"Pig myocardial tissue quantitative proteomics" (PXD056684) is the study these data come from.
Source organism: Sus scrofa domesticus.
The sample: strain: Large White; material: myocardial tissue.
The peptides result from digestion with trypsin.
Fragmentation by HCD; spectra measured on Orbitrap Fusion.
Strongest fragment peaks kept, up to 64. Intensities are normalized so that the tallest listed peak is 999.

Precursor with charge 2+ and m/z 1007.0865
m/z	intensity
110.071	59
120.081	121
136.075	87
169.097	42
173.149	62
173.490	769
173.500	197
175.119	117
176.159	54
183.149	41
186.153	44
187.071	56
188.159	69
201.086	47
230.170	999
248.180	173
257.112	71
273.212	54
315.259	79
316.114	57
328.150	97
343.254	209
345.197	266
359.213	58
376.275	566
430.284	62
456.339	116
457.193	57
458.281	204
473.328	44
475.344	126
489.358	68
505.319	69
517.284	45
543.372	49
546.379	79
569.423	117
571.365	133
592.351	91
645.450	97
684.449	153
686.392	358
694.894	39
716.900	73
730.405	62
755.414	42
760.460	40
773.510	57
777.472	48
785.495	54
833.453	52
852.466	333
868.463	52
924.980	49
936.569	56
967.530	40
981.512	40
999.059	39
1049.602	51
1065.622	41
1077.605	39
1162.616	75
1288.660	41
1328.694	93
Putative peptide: [TMT6plex]-LLLDTYEYQGLVK[TMT6plex] (0.99)
Mods: a TMT 6/10/11-plex tag on the N-terminus and a TMT 6/10/11-plex tag on K13
Formula: C89[13C]8H155N17[15N]2O26
Monoisotopic mass: 2012.1600 Da
Neutral mass: 2012.158 Da
Fragment ions: 376.28 is y1; 475.34 is y2; 645.45 is y4; 773.51 is y5; 936.57 is y6; 1065.62 is y7; 343.25 is b1; 456.34 is b2; 569.42 is b3; 684.45 is b4; 785.50 is b5; 1077.61 is b7; 315.26 is a1; 1049.60 is a7; 136.08 is imm(Y); 230.17 is whole tag